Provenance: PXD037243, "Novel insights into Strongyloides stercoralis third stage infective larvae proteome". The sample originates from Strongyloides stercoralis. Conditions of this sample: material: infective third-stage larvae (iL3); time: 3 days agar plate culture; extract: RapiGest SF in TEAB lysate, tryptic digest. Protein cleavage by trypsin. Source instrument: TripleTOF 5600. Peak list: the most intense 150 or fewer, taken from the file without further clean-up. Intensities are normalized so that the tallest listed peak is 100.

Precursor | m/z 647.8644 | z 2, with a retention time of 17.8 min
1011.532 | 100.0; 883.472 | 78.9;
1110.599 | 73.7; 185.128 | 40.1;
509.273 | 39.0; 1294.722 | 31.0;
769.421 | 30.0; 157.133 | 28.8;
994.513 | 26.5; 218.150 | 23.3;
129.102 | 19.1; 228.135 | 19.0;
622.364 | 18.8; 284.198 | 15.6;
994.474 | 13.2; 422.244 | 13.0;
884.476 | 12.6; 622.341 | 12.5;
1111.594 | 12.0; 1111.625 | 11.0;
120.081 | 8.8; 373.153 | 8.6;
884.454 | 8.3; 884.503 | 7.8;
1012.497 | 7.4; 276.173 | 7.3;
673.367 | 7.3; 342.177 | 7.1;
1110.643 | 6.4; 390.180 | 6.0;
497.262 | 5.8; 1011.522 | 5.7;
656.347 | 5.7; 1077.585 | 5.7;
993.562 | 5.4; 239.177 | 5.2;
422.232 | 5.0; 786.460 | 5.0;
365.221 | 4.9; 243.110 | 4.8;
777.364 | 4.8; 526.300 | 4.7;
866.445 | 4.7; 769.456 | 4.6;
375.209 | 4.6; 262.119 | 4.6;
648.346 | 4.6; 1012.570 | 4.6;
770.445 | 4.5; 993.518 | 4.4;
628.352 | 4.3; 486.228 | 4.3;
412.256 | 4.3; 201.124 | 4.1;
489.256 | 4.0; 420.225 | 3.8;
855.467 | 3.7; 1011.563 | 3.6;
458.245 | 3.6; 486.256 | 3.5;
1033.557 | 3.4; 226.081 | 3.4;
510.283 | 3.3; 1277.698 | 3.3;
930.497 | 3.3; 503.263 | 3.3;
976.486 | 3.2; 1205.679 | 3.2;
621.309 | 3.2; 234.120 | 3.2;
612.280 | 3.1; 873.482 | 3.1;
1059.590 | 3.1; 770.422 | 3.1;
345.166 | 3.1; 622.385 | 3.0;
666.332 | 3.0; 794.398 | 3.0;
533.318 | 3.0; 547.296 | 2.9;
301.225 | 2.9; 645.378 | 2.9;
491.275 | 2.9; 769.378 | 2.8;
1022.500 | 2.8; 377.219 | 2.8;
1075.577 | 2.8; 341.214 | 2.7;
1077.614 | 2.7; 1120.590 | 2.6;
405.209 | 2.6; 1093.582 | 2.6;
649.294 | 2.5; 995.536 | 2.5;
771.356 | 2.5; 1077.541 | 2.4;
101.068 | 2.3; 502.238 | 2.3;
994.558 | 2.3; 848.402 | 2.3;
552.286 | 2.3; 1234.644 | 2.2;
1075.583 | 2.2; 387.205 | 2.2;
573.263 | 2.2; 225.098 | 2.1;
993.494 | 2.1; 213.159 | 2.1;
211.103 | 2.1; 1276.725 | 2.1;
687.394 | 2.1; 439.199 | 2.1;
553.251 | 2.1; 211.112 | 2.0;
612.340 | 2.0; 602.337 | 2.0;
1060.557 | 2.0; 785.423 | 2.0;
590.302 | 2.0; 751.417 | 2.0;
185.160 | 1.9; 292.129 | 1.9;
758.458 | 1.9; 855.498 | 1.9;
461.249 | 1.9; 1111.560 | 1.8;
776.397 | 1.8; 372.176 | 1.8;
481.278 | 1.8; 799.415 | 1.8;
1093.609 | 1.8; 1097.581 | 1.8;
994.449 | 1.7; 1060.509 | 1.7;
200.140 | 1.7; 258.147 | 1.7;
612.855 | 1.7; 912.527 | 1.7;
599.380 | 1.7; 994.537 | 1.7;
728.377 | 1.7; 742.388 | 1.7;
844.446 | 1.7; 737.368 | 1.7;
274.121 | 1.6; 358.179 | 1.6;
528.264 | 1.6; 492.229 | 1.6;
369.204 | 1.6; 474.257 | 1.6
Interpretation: ALVQNFLSGFKA (high)
Mods: none; Molecular formula: C61H95N15O16; Calculated mass: 1293.7081 Da; Error: +4.7 ppm; Bonds covered: 11 of 11; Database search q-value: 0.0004; From protein: ATP synthase subunit alpha (A0A0K0E463); Species: Strongyloides stercoralis
Ions assigned: F immonium at 120.081, a2 at 157.133, b2 at 185.128, y2-H2O at 200.140, y2-NH3 at 201.124, internal LV at 213.159, y2 at 218.150, internal VQ at 228.135, internal QN at 243.110, internal LSG at 258.147, internal NF at 262.119, internal SGF-H2O at 274.121, internal FK at 276.173, b3 at 284.198, internal SGF at 292.129, internal VQN at 342.177, y3 at 365.221, internal QNF at 390.180, y4-NH3 at 405.209, b4 at 412.256, internal SGFK at 420.225, y4 at 422.244, y9-H2O++ at 497.262, internal QNFL at 503.263, y5 at 509.273, b5 at 526.300, y10-NH3++ at 547.296, y11++ at 612.340, y6 at 622.364, b6-NH3 at 656.347, b6 at 673.367, y7-H2O at 751.417, a7 at 758.458, y7 at 769.421, y7 13C at 770.422, b7 at 786.460, b8-H2O at 855.467, y8-NH3 at 866.445, b8 at 873.482, y8 at 883.472, y8 13C at 884.476, b9 at 930.497, y9-H2O at 993.518, y9-NH3 at 994.513, y9 at 1011.522, b10-NH3 at 1060.557, b10 at 1077.585, y10-NH3 at 1093.582, y10 at 1110.599, y10 13C at 1111.594, b11 at 1205.679, prec at 1294.722